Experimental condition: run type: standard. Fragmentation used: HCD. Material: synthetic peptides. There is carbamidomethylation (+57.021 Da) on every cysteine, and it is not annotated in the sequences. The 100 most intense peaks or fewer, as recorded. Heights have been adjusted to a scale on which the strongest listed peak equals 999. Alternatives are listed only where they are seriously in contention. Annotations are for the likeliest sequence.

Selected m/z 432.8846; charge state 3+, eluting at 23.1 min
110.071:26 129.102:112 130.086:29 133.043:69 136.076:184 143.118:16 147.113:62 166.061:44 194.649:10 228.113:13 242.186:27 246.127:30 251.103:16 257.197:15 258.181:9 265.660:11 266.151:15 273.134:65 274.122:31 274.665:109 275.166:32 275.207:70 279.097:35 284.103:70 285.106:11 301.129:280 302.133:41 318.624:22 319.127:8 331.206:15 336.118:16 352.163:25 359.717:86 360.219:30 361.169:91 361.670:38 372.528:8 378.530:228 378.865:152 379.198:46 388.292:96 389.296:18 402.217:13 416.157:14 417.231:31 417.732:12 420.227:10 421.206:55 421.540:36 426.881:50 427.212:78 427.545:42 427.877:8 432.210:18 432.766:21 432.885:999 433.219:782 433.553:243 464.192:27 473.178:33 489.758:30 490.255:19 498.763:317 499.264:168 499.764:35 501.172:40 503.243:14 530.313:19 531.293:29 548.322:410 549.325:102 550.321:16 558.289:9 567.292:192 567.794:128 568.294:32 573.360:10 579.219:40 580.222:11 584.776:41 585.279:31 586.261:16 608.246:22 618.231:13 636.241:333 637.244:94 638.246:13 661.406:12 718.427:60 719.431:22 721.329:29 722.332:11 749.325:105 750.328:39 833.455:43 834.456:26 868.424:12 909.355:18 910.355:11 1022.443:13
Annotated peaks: 147.113: y1 +K, 275.207: y2 +K, 388.292: y3 +I, 194.649: y3++, 548.322: y4 +C, 274.665: y4++, 661.406: y5 +I, 331.206: y5++, 718.427: y6 +G, 359.717: y6++, 833.455: y7 +D, 417.231: y7++, 498.763: y8++ +Y, 567.292: y9++ +H, 378.530: y9+++, 301.129: b2 +YH, 464.192: b3 +Y, 579.219: b4 +D, 636.241: b5 +G, 318.624: b5++, 749.325: b6 +I, 909.355: b7 +C, 1022.443: b8 +I, 129.102: y1-H2O, 130.086: y1-NH3, 257.197: y2-H2O, 258.181: y2-NH3, 530.313: y4-H2O, 531.293: y4-NH3, 266.151: y4-NH3++, 489.758: y8-H2O++, 558.289: y9-H2O++, 618.231: b5-H2O, 273.134: a2, 608.246: a5, 721.329: a6, 426.881: parent-H2O+++, 427.212: parent-NH3+++, 432.885: parent+++, 242.186: internal IK, 246.127: internal IC-CO, 251.103: internal YD-CO, 274.122: internal IC, 279.097: internal YD, 336.118: internal YDG, 402.217: internal CIK, 416.157: internal HYD, 473.178: internal HYDG, 110.071: immonium H, 133.043: immonium C(cam), 136.076: immonium Y, 275.166: y4++ 13C, 302.133: b2 13C, 319.127: b5++ 13C, 360.219: y6++ 13C, 378.865: y9+++ 13C, 379.198: y9+++ 13C2, 389.296: y3 13C, 417.732: y7++ 13C, 427.545: parent-NH3+++ 13C, 427.877: parent-NH3+++ 13C2, 433.219: parent+++ 13C, 433.553: parent+++ 13C2, 490.255: y8-H2O++ 13C, 499.264: y8++ 13C, 499.764: y8++ 13C2, 549.325: y4 13C, 567.794: y9++ 13C, 568.294: y9++ 13C2, 580.222: b4 13C, 637.244: b5 13C, 638.246: b5 13C2, 719.431: y6 13C, 722.332: a6 13C, 750.328: b6 13C, 834.456: y7 13C, 910.355: b7 13C
Top candidate: YHYDGICIKK
Probability correct: 0.99
Formula: C59H89N15O16S; Error: -1.0 ppm